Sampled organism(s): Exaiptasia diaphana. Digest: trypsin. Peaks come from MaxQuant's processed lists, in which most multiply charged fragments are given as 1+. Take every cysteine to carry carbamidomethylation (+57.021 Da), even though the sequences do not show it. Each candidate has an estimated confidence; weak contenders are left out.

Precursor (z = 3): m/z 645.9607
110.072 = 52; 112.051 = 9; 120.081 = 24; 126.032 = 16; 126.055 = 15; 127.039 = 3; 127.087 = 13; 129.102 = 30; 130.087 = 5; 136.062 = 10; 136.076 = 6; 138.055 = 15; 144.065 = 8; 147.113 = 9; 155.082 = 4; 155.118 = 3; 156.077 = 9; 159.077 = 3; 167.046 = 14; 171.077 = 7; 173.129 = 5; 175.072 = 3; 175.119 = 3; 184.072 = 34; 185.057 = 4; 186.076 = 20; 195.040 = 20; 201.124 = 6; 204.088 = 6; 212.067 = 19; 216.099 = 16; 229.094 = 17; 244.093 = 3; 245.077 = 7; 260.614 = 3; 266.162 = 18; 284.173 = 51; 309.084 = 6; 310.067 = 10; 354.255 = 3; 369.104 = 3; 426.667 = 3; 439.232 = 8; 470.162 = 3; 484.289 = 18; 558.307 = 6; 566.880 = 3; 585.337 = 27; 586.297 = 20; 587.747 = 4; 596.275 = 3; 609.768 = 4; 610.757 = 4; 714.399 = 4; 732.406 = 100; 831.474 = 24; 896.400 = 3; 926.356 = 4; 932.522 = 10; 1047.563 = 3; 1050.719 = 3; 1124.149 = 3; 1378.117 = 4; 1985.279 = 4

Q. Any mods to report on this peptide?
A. None to report.

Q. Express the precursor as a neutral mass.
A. Result 1934.860 Da; calc: (m/z − 1.00728) × 3.

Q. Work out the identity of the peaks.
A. 732.406 is y6, 110.072 is H immonium, 284.173 is y2, 129.102 is y1-H2O, 585.337 is y5, 120.081 is F immonium, 831.474 is y7, 212.067 is b2-NH3, 266.162 is y2-H2O, 484.289 is y4, 229.094 is b2, 216.099 is int NT, 932.522 is y8, 147.113 is y1, 439.232 is int TSLH, 245.077 is int DE, 201.124 is int TV, 130.087 is y1-NH3, 173.129 is int TV-CO, 714.399 is y6-H2O, 244.093 is int EN

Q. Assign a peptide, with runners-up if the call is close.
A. NNDSDENTNTVFTSLHK (99%)